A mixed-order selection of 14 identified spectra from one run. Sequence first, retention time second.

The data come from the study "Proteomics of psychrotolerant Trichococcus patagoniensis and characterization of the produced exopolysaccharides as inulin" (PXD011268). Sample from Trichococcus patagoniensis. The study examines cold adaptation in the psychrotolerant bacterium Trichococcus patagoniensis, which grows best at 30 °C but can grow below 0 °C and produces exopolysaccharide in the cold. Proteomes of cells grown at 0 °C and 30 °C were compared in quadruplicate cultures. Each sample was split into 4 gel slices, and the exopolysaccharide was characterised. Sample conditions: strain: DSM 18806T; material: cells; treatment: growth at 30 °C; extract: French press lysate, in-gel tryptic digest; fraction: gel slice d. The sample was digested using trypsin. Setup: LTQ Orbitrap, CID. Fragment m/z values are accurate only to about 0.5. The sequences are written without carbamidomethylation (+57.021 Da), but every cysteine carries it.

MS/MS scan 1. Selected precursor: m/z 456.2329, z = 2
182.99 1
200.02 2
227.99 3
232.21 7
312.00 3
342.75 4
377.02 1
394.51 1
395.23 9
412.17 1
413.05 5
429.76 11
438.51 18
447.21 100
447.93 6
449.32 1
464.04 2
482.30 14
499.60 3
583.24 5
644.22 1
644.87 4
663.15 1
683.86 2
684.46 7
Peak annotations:
232.21 y2 +GR
395.23 y3 +Y
482.30 y4 +S
583.24 y5 +T
684.46 y6 +T
342.75 y6^2+
227.99 b2 +QV
312.00 b3-NH3
413.05 b4-NH3
447.21 p-H2O^2+
Best match: QVTTSYGR, probability 99%
RT (min): 10.5

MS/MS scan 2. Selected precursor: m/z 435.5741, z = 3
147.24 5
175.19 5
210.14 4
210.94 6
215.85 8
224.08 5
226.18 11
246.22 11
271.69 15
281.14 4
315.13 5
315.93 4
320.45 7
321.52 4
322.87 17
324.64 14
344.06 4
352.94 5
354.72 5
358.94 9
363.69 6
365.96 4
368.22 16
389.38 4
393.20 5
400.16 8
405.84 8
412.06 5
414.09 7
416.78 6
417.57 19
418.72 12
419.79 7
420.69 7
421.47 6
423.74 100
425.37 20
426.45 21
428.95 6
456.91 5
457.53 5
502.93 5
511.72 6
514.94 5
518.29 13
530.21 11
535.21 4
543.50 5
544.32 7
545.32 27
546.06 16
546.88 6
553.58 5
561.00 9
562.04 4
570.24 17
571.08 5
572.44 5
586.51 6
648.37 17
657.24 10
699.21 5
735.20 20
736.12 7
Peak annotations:
246.22 y2 +VK
561.00 y5 +EGE
648.37 y6 +S
324.64 y6^2+
735.20 y7 +S
368.22 y7^2+
545.32 y10^2+ +KII
215.85 b2 +SQ
344.06 b3 +K
570.24 b5 +II
657.24 b6 +S
530.21 b10^2+
562.04 y5 M+1
571.08 b5 M+1
736.12 y7 M+1
Best match: SQKIISSEGEVK, probability 99%
RT (min): 13.2

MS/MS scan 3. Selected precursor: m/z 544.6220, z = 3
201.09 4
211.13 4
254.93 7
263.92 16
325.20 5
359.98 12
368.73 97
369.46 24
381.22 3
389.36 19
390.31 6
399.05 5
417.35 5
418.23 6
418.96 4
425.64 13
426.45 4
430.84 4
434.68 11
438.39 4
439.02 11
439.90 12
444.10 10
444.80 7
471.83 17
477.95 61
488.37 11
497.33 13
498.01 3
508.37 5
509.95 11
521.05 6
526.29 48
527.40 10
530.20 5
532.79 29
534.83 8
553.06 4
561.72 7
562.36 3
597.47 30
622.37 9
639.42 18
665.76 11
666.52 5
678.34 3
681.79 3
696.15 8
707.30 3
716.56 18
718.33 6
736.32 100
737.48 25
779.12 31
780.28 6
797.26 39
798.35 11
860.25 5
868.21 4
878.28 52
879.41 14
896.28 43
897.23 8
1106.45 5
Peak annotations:
389.36 y3 +TLR
526.29 y4 +H
263.92 y4^2+
639.42 y5 +L
736.32 y6 +P
368.73 y6^2+
418.23 y7^2+ +V
561.72 y10^2+ +EGT
597.47 y11^2+ +A
665.76 y12^2+ +H
716.56 y13^2+ +T
477.95 y13^3+
201.09 b2 +AE
439.02 b4 +TH
509.95 b5 +A
696.15 b7 +EG
797.26 b8 +T
896.28 b9 +V
1106.45 b11 +PL
508.37 y4-H2O
718.33 y6-H2O
678.34 b7-H2O
439.90 b9-H2O^2+
488.37 b10-H2O^2+ or y9-H2O^2+
497.33 b10^2+ or y9^2+
622.37 b12^2+ or y5-NH3
390.31 y3 M+1
527.40 y4 M+1
737.48 y6 M+1
798.35 b8 M+1
897.23 b9 M+1
Best match: AETHAEGTVPLHTLR, probability 99%
RT (min): 18.1

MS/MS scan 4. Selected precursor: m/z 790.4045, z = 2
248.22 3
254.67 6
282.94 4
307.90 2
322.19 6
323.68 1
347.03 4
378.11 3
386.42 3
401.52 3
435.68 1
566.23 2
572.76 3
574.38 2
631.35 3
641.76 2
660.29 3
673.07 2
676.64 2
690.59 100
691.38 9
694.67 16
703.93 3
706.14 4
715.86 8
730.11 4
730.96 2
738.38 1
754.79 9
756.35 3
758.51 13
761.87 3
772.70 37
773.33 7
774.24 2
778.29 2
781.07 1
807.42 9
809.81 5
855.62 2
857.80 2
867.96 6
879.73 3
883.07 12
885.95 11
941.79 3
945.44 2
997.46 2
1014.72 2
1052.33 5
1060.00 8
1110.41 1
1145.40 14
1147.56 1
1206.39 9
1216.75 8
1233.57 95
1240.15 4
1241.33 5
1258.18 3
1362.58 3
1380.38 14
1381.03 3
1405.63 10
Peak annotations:
322.19 y2 +FR
566.23 y4 +ML
807.42 y6 +LQ
1233.57 y10
1380.38 y11 +M[+15.9949]
690.59 y11^2+
754.79 y12^2+ +Q
347.03 b3 +AQM[+15.9949]
660.29 b6 +PDT
773.33 b7 +L
1145.40 b10 +LQM
1405.63 b12 +LF
1362.58 y11-H2O
756.35 b7-NH3
774.24 b7 M+1
Best match: AQM[+15.9949]PDTLLQMLFR, probability 99%
RT (min): 57.1

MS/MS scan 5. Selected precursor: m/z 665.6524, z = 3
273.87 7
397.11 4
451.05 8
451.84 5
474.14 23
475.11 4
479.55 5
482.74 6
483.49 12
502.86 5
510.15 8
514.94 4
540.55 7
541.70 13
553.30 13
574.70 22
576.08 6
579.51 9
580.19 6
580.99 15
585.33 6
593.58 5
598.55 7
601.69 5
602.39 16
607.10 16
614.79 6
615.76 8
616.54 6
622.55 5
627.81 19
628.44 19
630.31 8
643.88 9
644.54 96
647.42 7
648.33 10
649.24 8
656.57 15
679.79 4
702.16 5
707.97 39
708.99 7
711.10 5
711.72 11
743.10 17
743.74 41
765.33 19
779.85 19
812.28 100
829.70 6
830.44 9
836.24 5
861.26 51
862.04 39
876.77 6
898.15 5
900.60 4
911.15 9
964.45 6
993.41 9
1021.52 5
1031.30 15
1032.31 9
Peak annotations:
451.05 y3 +M[+15.9949]ER
765.33 y6 +VSK
836.24 y7 +A
964.45 y8 +Q
482.74 y8^2+
707.97 y12^2+
743.74 y13^2+ +A
812.28 y14^2+ +H
541.70 y14^3+
861.26 y15^2+ +V
574.70 y15^3+
273.87 b2 +LC
510.15 b4 +VH
580.99 b5 +A
1031.30 b9
580.19 b10^2+ +Q
615.76 b11^2+ +A
911.15 b16^2+
1032.31 b9 M+1
Best match: LCVHASTFDQAVSKM[+15.9949]ER, probability 99%
RT (min): 21.7

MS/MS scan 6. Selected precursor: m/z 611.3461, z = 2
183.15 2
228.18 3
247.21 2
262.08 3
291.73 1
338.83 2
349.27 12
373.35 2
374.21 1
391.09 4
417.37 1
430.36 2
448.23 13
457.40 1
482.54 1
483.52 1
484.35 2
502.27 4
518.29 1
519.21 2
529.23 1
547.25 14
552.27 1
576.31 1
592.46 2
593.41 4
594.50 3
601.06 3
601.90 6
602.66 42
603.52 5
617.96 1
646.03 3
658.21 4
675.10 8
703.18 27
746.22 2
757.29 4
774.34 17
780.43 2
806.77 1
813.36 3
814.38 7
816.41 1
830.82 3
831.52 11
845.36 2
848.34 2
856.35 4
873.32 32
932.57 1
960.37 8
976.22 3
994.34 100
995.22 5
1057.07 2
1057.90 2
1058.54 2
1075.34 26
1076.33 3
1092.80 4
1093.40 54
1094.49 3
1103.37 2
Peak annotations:
262.08 y2 +DK
349.27 y3 +S
448.23 y4 +V
703.18 y7 +GVV
831.52 y8 +Q
994.34 y9 +Y
1093.40 y10 +V
228.18 b2 +KV
391.09 b3 +Y
675.10 b6 +QGV
774.34 b7 +V
873.32 b8 +V
960.37 b9 +S
1075.34 b10 +D
813.36 y8-H2O
814.38 y8-NH3
976.22 y9-H2O
502.27 b4-NH3
658.21 b6-NH3
757.29 b7-NH3
856.35 b8-NH3
746.22 a7
547.25 y5 or y10^2+
602.66 p-H2O^2+
995.22 y9 M+1
1094.49 y10 M+1
Best match: KVYQGVVVSDK, probability 99%
RT (min): 15.1

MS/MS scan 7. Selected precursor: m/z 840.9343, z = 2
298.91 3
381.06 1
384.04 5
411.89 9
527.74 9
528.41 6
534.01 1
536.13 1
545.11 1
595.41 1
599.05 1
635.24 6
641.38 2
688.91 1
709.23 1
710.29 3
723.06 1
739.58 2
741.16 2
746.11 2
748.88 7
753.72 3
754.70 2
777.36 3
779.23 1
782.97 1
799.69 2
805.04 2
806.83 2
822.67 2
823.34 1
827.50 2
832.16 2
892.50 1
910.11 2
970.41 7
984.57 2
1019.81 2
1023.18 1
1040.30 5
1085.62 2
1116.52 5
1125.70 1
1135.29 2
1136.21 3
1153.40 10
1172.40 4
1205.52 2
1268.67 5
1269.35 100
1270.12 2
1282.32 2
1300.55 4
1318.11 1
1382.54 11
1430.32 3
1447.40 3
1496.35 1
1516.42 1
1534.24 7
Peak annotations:
641.38 y5
970.41 y8 +ESL
1172.40 y10 +SD
1269.35 y11 +P
635.24 y11^2+
1382.54 y12 +L
748.88 y13^2+ +N
298.91 b3 +ALN
411.89 b4 +L
1040.30 b10
1153.40 b11 +I
1300.55 b12 +M[+15.9949]
1447.40 b13 +F
910.11 b9-NH3
1430.32 b13-NH3
384.04 a4
Best match: ALNLPSDESLIM[+15.9949]FSK, probability 99%
RT (min): 40.4

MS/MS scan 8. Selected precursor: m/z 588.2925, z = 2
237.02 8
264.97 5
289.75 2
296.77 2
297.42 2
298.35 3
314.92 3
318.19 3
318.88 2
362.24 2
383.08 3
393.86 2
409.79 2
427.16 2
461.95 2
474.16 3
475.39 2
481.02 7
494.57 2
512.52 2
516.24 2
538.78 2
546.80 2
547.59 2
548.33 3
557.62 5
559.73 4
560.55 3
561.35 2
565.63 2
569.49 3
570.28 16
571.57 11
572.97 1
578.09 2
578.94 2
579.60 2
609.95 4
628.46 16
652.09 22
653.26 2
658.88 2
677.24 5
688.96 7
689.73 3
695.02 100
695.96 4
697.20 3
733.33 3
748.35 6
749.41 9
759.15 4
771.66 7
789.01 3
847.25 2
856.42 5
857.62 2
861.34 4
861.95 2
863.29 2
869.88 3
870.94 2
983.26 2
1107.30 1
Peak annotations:
548.33 y4
677.24 y5 +E
748.35 y6 +A
861.34 y7 +L
314.92 b3 +ENA
628.46 b6 +LAE
759.15 b7 +M
481.02 b5-H2O
983.26 b9-H2O
Best match: ENALAEMEIR, probability 99%
RT (min): 31.5

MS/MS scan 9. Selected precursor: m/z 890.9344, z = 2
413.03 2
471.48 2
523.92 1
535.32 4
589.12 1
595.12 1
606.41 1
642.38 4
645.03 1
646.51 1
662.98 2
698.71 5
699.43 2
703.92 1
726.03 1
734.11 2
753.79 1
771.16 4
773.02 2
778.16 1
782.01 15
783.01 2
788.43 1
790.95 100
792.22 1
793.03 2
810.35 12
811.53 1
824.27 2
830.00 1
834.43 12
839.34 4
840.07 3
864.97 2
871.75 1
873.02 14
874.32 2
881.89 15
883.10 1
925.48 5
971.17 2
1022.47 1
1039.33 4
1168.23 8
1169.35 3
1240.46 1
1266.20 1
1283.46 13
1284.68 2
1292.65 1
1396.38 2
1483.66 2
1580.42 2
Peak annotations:
535.32 y4
662.98 y5 +Q
810.35 y6 +F
925.48 y7 +D
1039.33 y8 +N
1168.23 y9 +E
1283.46 y10 +D
642.38 y10^2+
698.71 y11^2+ +I
790.95 y13^2+ +PS
834.43 y14^2+ +S
971.17 b9
782.01 y13-H2O^2+
839.34 b8-NH3
881.89 p-H2O^2+
811.53 y6 M+1
1169.35 y9 M+1
Best match: LSPSIDENDFQTKMR, probability 99%
RT (min): 26.8

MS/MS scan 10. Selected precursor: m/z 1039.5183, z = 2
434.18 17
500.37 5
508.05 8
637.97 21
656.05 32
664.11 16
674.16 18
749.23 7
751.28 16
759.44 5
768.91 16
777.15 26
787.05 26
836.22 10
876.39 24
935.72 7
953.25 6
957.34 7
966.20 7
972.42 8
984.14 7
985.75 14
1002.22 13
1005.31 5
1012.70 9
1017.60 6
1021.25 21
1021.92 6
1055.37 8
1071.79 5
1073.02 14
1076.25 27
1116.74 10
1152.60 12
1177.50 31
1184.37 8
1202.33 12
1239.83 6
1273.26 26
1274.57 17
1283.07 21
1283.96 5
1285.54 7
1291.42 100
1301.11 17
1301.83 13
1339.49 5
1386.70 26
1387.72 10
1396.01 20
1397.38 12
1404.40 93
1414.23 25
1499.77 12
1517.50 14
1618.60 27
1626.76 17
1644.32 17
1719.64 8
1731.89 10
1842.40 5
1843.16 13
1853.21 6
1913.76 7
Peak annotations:
434.18 y4
664.11 y6 +TE
777.15 y7 +I
876.39 y8 +V
1005.31 y9 +E
1076.25 y10 +A
1177.50 y11 +T
1291.42 y12 +N
1404.40 y13 +L
1517.50 y14 +I
1618.60 y15 +T
1719.64 y16 +T
953.25 y18^2+ +GE
674.16 b7
787.05 b8 +L
1002.22 b10 +NT
1202.33 b12 +AE
1414.23 b14 +VI
1644.32 b16 +TE
656.05 b7-H2O
984.14 b10-H2O
1055.37 b11-H2O
1184.37 b12-H2O
1397.38 b14-NH3
1913.76 b19-H2O
1273.26 y12-H2O or a13
Best match: DGGETTILNTAEVITESEAK, probability 99%
RT (min): 43.5

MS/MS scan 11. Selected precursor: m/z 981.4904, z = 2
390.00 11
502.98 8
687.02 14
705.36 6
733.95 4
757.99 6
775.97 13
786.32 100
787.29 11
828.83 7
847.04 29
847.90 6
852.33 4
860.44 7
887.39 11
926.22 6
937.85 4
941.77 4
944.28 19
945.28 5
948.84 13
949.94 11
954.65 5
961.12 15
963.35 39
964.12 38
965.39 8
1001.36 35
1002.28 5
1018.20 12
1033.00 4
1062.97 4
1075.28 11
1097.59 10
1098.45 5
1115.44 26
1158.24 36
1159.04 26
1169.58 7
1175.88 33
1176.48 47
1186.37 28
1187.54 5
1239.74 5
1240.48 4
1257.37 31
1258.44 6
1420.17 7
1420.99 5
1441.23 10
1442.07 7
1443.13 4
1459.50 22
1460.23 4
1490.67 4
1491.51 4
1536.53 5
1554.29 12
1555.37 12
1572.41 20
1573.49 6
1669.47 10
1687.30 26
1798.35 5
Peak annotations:
390.00 y3 +DQK
502.98 y4 +L
786.32 y6 +PW
887.39 y7 +T
944.28 y8 +G
1001.36 y9 +G
1115.44 y10 +N
1186.37 y11 +A
1257.37 y12 +A
1491.51 y14 +AY
860.44 y16^2+ +ID
705.36 b6
775.97 b7 +A
847.04 b8 +A
961.12 b9 +N
1018.20 b10 +G
1075.28 b11 +G
1176.48 b12 +T
1459.50 b14 +PW
1572.41 b15 +L
926.22 y8-H2O
1240.48 y12-NH3
687.02 b6-H2O
757.99 b7-H2O
1158.24 b12-H2O
1669.47 b16-H2O
787.29 y6 M+1
847.90 b8 M+1
945.28 y8 M+1
1002.28 y9 M+1
1159.04 b12-H2O M+1
1187.54 y11 M+1
1258.44 y12 M+1
1573.49 b15 M+1
Best match: EIIDAYAANGGTPWLDQK, probability 99%
RT (min): 37.8

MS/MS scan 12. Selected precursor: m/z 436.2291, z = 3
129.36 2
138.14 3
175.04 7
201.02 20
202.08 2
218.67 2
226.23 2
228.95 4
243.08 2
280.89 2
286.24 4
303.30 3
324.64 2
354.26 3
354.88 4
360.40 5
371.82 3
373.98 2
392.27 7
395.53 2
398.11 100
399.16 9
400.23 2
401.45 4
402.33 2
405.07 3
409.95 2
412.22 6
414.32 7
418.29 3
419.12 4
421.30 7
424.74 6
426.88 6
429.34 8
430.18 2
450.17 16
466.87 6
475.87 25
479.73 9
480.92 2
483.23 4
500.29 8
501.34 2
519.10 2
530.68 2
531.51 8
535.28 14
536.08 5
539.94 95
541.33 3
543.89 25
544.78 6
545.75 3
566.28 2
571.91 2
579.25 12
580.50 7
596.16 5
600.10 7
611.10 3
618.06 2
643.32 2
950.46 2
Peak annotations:
175.04 y1 +R
303.30 y2 +Q
450.17 y3 +F
579.25 y4 +E
950.46 y7 +NEK
475.87 y7^2+
539.94 y8^2+ +K
398.11 y9^3+ +I
228.95 b2 +DI
600.10 b5 +KNE
429.34 b7^2+ +KE
201.02 a2
Best match: DIKNEKEFQR, probability 99%
RT (min): 12.3

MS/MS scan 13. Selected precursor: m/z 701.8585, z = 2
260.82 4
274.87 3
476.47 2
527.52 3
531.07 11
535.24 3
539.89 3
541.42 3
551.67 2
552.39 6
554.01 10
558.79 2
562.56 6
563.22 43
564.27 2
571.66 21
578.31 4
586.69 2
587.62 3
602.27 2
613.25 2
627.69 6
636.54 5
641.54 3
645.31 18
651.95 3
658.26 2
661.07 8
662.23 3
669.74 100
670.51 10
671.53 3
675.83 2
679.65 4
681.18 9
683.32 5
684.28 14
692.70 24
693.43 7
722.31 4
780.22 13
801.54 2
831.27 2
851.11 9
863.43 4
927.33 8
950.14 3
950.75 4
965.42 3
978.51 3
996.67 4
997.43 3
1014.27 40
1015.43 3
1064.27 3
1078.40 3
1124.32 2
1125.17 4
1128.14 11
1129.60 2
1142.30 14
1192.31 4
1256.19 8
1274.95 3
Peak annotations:
274.87 y2 +KK
681.18 y5 +ENY
780.22 y6 +V
927.33 y7 +M[+15.9949]
1014.27 y8 +S
1142.30 y9 +Q
571.66 y9^2+
645.31 y10^2+ +F
260.82 b2 +LF
722.31 b6
851.11 b7 +E
965.42 b8 +N
1128.14 b9 +Y
1124.32 y9-H2O
692.70 p-H2O^2+
1015.43 y8 M+1
Best match: LFQSM[+15.9949]VENYKK, probability 99%
RT (min): 18.7

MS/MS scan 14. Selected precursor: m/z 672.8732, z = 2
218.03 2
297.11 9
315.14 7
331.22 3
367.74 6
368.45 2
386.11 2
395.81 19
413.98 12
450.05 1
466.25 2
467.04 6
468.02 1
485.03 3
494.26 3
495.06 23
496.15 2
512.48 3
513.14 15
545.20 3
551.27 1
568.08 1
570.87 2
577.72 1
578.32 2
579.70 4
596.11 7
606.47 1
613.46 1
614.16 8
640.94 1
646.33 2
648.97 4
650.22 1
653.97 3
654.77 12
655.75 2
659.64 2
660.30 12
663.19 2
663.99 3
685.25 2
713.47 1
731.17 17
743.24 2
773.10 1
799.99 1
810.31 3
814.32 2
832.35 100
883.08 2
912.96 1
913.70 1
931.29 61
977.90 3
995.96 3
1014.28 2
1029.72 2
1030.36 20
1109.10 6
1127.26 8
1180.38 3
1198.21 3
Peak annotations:
545.20 y5
660.30 y6 +D
731.17 y7 +A
832.35 y8 +T
931.29 y9 +V
1030.36 y10 +V
579.70 y11^2+ +Q
315.14 b3 +EGQ
413.98 b4 +V
513.14 b5 +V
614.16 b6 +T
1014.28 b10
1127.26 b11 +I
814.32 y8-H2O
297.11 b3-H2O
395.81 b4-H2O
495.06 b5-H2O
596.11 b6-H2O
1180.38 b12-H2O
386.11 a4
485.03 a5
Best match: EGQVVTADTLIAK, probability 99%
RT (min): 26.3